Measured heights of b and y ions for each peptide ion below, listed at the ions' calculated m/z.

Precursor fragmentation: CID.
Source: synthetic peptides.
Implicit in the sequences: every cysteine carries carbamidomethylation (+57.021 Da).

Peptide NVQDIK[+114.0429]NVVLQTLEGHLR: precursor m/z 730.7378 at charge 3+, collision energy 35
214.119 <40> [b2]
288.203 <60> [y2]
342.177 <80> [b3]
362.709 <10> [y6++]
413.233 <50> [y7++]
425.262 <80> [y3]
457.204 <130> [b4]
477.262 <50> [y8++]
482.283 <460> [y4]
513.272 <50> [b8++]
533.804 <110> [y9++]
562.807 <20> [b9++]
570.288 <130> [b5]
583.338 <100> [y10++]
611.326 <549> [y5]
619.349 <40> [b10++]
632.872 <60> [y11++]
683.378 <40> [b11++]
689.894 <390> [y12++]
724.410 <170> [y6]
790.444 <20> [b13++]
810.963 <240> [y13++]
825.458 <440> [y7]
854.965 <30> [b14++]
867.505 <160> [y14++]
883.476 <20> [b15++]
925.018 <999> [y15++]
926.469 <450> [b7]
952.005 <90> [b16++]
953.516 <330> [y8]
989.047 <539> [y16++]
1008.547 <110> [b17++]
1025.537 <90> [b8]
1038.582 <20> [y17++]
1066.600 <250> [y9]
1124.606 <110> [b9]
1165.669 <70> [y10]
1237.690 <50> [b10]
1264.737 <10> [y11]
1365.749 <20> [b11]
1378.780 <10> [y12]

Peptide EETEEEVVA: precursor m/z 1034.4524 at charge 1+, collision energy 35
360.140 <10> [b3]
489.183 <20> [b4]
618.225 <30> [b5]
747.268 <70> [b6]
846.336 <609> [b7]
945.405 <999> [b8]

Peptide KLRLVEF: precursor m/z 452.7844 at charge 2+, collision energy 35
166.086 <390> [y1]
242.186 <20> [b2]
295.129 <60> [y2]
305.724 <70> [b5++]
370.245 <999> [b6++]
394.197 <40> [y3]
398.287 <60> [b3]
507.281 <10> [y4]
511.371 <50> [b4]
610.440 <490> [b5]
663.382 <190> [y5]
739.482 <430> [b6]
776.466 <410> [y6]

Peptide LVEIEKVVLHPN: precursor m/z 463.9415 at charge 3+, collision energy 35
213.160 <110> [b2]
230.114 <50> [y2]
290.166 <10> [y5++]
339.700 <20> [y6++]
342.202 <20> [b3]
356.716 <20> [b6++]
367.172 <10> [y3]
406.250 <40> [b7++]
455.286 <60> [b4]
455.784 <30> [b8++]
480.257 <50> [y4]
524.811 <80> [y9++]
579.325 <60> [y5]
580.856 <260> [b10++]
584.329 <20> [b5]
589.332 <999> [y10++]
629.382 <10> [b11++]
638.867 <130> [y11++]
678.393 <20> [y6]
712.424 <20> [b6]
811.492 <30> [b7]

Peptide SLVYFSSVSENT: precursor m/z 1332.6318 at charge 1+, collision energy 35
450.183 <68> [y4]
463.255 <23> [b4]
549.251 <23> [y5]
610.324 <114> [b5]
636.284 <114> [y6]
697.356 <182> [b6]
723.316 <204> [y7]
784.388 <227> [b7]
870.384 <272> [y8]
883.456 <999> [b8]
970.488 <340> [b9]
1033.447 <522> [y9]
1099.531 <500> [b10]
1132.516 <136> [y10]
1213.573 <931> [b11]

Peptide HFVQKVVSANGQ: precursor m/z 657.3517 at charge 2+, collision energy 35
204.098 <20> [y2]
285.135 <490> [b2]
318.141 <70> [y3]
384.203 <130> [b3]
389.178 <30> [y4]
401.725 <90> [y8++]
419.750 <10> [b7++]
476.210 <380> [y5]
498.785 <50> [b9++]
512.262 <220> [b4]
515.288 <20> [y10++]
555.806 <200> [b10++]
575.278 <430> [y6]
584.317 <380> [b11++]
588.822 <30> [y11++]
640.357 <360> [b5]
674.347 <50> [y7]
739.425 <200> [b6]
802.442 <150> [y8]
838.493 <999> [b7]
925.525 <160> [b8]
930.500 <210> [y9]
996.562 <280> [b9]
1029.569 <759> [y10]
1110.605 <40> [b10]
1167.627 <90> [b11]
1176.637 <180> [y11]

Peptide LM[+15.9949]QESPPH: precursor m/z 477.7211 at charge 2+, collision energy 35
156.077 <90> [y1]
253.130 <70> [y2]
261.127 <440> [b2]
347.661 <60> [y6++]
350.182 <889> [y3]
389.185 <140> [b3]
421.179 <380> [y7++]
437.214 <509> [y4]
518.228 <220> [b4]
566.257 <200> [y5]
605.260 <340> [b5]
694.315 <999> [y6]
702.313 <30> [b6]
799.365 <40> [b7]
841.351 <20> [y7]

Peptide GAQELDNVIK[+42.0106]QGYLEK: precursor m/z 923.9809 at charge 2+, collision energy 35
276.155 <30> [y2]
386.167 <50> [b4]
389.239 <170> [y3]
499.251 <100> [b5]
552.303 <160> [y4]
609.324 <679> [y5]
614.278 <100> [b6]
674.859 <10> [y11++]
728.321 <40> [b7]
729.865 <20> [b13++]
737.383 <639> [y6]
786.407 <20> [b14++]
795.922 <50> [y13++]
827.389 <340> [b8]
850.928 <30> [b15++]
859.952 <80> [y14++]
895.470 <120> [y15++]
907.488 <979> [y7]
940.473 <240> [b9]
1020.572 <999> [y8]
1110.579 <470> [b10]
1119.641 <150> [y9]
1233.684 <380> [y10]
1238.638 <480> [b11]
1295.659 <170> [b12]
1348.711 <390> [y11]
1458.722 <310> [b13]
1461.795 <120> [y12]
1571.806 <160> [b14]
1590.837 <60> [y13]
1700.849 <160> [b15]

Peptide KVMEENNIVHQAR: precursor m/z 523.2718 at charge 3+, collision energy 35
175.119 <20> [y1]
228.171 <30> [b2]
246.156 <40> [y2]
256.140 <120> [y4++]
305.675 <90> [y5++]
359.211 <30> [b3]
362.217 <30> [y6++]
374.215 <160> [y3]
419.238 <20> [y7++]
423.195 <140> [b7++]
476.260 <80> [y8++]
479.737 <70> [b8++]
488.254 <40> [b4]
511.274 <649> [y4]
540.781 <80> [y9++]
597.800 <60> [b10++]
605.302 <90> [y10++]
610.342 <599> [y5]
617.296 <30> [b5]
661.830 <70> [b11++]
670.822 <709> [y11++]
697.348 <30> [b12++]
720.357 <999> [y12++]
723.426 <40> [y6]
731.339 <50> [b6]
837.469 <10> [y7]
845.382 <240> [b7]
951.512 <10> [y8]
958.466 <120> [b8]
1057.535 <50> [b9]